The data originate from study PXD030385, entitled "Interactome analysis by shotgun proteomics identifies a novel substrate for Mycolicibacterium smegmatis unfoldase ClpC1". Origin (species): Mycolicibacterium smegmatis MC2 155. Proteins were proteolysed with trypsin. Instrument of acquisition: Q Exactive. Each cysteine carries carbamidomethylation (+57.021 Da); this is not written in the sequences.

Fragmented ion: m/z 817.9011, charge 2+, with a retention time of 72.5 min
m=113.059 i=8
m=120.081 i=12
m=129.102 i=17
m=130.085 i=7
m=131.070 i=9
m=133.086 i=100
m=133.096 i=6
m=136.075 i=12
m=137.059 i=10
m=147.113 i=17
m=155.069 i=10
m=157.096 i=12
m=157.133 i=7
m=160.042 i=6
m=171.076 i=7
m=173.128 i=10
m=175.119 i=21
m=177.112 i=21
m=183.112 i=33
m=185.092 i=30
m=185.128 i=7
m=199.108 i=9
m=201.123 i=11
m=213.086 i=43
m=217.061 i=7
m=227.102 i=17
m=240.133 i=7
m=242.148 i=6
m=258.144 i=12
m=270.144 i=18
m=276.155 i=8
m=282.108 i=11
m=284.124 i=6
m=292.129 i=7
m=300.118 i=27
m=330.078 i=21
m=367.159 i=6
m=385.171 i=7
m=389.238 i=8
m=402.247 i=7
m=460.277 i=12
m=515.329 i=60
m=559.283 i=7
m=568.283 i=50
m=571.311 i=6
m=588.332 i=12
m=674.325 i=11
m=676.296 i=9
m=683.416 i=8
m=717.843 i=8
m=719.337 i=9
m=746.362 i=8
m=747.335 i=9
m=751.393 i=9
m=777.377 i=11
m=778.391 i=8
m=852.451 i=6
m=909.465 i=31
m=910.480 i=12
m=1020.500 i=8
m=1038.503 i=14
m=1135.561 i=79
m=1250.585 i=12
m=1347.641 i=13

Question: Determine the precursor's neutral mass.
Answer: The neutral mass is 1633.788 Da, from (m/z − 1.00728) × 2.

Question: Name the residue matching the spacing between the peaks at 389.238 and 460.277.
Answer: It works out to 71.039, which fits alanine (A) (residue mass 71.037).

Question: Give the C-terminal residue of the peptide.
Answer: The residue is lysine (K).

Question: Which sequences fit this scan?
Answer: VTSPDPEGTYQALEK
Assignment confidence: 0.99

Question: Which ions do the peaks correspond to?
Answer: y1-H2O = 129.102; y1-NH3 = 130.085; immonium Y = 136.075; y1 = 147.113; int(SP-CO) = 157.096; int(AL-CO) = 157.133; a2 = 173.128; b2-H2O = 183.112; int(SP) = 185.092; int(AL) = 185.128; int(PE-CO) = 199.108; b2 = 201.123; int(PD) = 213.086; int(PE) = 227.102; y2-H2O = 258.144; b3-H2O = 270.144; y2 = 276.155; int(SPD-H2O) = 282.108; int(PEG) = 284.124; int(YQ) = 292.129; int(SPD) = 300.118; int(PEGT) = 385.171; y3 = 389.238; y4 = 460.277; y10-H2O++ = 559.283; y10++ = 568.283; y5-NH3 = 571.311; y5 = 588.332; y12++ = 674.325; int(PEGTYQ) = 676.296; y13++ = 717.843; y6 = 751.393; y7 = 852.451; y8 = 909.465; y9-H2O = 1020.500; y9 = 1038.503; y10 = 1135.561; y11 = 1250.585; y12 = 1347.641

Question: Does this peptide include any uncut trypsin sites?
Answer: None were missed.

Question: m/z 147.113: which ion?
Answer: At m/z 147.113: y1, corresponding to the last residue (K), charge 1+.